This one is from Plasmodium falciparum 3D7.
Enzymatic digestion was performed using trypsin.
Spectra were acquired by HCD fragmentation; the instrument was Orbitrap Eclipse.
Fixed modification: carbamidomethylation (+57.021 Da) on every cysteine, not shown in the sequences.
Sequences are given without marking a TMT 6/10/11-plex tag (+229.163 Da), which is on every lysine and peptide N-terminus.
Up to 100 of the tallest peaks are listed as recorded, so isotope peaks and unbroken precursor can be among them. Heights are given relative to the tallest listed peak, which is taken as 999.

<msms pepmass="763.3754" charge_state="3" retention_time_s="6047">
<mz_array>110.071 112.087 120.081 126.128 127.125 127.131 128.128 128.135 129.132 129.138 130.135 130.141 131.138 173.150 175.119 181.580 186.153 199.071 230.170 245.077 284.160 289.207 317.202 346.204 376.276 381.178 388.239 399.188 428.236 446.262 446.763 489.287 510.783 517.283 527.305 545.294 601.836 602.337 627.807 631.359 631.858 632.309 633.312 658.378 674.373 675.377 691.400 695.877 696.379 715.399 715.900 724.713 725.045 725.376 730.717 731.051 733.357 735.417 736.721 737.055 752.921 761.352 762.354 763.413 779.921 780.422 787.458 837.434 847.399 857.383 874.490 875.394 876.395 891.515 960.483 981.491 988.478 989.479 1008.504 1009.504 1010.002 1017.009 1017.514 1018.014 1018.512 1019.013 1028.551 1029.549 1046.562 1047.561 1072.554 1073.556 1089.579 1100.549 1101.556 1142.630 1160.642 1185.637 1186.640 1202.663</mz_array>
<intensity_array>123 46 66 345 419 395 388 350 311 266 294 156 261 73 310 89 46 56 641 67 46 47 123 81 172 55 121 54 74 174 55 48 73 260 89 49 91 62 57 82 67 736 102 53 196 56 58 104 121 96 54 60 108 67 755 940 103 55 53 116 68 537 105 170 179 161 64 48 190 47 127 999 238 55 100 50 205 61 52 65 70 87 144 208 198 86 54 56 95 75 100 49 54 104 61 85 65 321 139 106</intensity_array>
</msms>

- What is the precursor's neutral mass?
  2287.104 Da, where the mass equals 3 times (m/z − 1.00728).

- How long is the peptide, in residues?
  Number of residues: 17.

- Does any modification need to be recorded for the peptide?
  Yes, namely phosphorylation on S9.

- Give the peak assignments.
  175.119 y1 +R; 691.400 y5; 346.204 y5^2+; 891.515 y7 +SI; 446.262 y7^2+; 510.783 y8^2+ +E; 317.202 b1 +S; 388.239 b2 +A; 517.283 b3 +E; 632.309 b4 +D; 761.352 b5 +E; 875.394 b6 +N; 988.478 b7 +I; 428.236 y3-NH3; 527.305 y4-NH3; 674.373 y5-NH3; 787.458 y6-NH3; 874.490 y7-NH3; 1089.579 y9-H3PO4; 545.294 y9-H3PO4^2+; 1202.663 y10-H3PO4; 601.836 y10-H3PO4^2+; 658.378 y11-H3PO4^2+; 715.399 y12-H3PO4^2+; 779.921 y13-H3PO4^2+; 837.434 y14-H3PO4^2+; 857.383 b6-H2O; 289.207 a1; 489.287 a3; 733.357 a5; 847.399 a6; 960.483 a7; 730.717 precursor-H3PO4^3+; 245.077 int. ED; 112.087 immonium R-NH3; 120.081 immonium F; 230.170 whole tag; 126.128 tag reporter; 127.125 tag reporter; 127.131 tag reporter; 128.128 tag reporter; 128.135 tag reporter; 129.132 tag reporter; 129.138 tag reporter; 130.135 tag reporter; 130.141 tag reporter; 131.138 tag reporter; 446.763 y7^2+ M+1; 602.337 y10-H3PO4^2+ M+1; 633.312 b4 M+1; 675.377 y5-NH3 M+1; 715.900 y12-H3PO4^2+ M+1; 731.051 precursor-H3PO4^3+ M+1; 762.354 b5 M+1; 780.422 y13-H3PO4^2+ M+1; 876.395 b6 M+1; 989.479 b7 M+1

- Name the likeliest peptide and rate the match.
  1. SAEDENILS[+79.9663]ESIFVNRR | 99%

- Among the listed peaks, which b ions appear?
  b1, b2, b3, b4, b5, b6 and b7.

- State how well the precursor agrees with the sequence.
  Calculation gives m/z 763.3756, hence an error of -0.2 ppm.

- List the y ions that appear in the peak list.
  y1, y5, y7 and y8.